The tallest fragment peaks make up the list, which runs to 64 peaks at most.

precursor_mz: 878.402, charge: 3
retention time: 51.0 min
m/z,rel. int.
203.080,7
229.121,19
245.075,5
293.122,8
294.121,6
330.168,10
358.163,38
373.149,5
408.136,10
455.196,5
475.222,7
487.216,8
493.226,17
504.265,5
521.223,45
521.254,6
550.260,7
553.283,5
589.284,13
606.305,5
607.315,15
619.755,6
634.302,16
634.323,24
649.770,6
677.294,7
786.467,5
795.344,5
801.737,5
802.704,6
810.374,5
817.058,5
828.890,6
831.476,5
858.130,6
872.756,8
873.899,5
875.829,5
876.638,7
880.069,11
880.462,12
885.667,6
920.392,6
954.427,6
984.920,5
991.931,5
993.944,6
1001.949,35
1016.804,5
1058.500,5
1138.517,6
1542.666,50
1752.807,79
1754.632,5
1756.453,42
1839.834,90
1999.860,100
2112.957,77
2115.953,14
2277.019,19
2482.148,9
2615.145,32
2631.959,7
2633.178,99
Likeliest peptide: LDEYLC[+57.0215]SPLPDEIDHNSMEEVK
Confidence in the match: very likely, 90%
Runners-up: none in contention
Elemental formula: C112H173N27O42S2; Monoisotopic mass: 2632.1673 Da; Matched intensity: 61%; Backbone bonds with an ion: 9 of 21; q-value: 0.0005
Peaks accounted for: y17 = 1999.860, precursor = 2633.178, y16 = 1839.834, y15 = 1752.807, y18 = 2112.957, y13 = 1542.666, b4 = 521.223, b3 = 358.163, b2 = 229.121, a4 = 493.226, b5 = 634.302, int. DEY = 408.136, a3 = 330.168, y8++ = 487.216, y19++ = 1138.517, y4 = 504.265, y17-NH3++ = 991.931, int. DE = 245.075

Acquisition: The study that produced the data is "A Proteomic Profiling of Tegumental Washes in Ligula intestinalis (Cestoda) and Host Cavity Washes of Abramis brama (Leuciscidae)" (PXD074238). The study characterises the host–parasite interface between Ligula intestinalis plerocercoids and their fish host, the common bream. Proteomes of tegumental washes from the parasite surface and of body cavity washes from infected and uninfected bream were compared, with each sample run in duplicate. Conditions of this sample: extract: PBS wash with protease inhibitors. The sample was digested using trypsin. Acquisition was done on timsTOF Pro.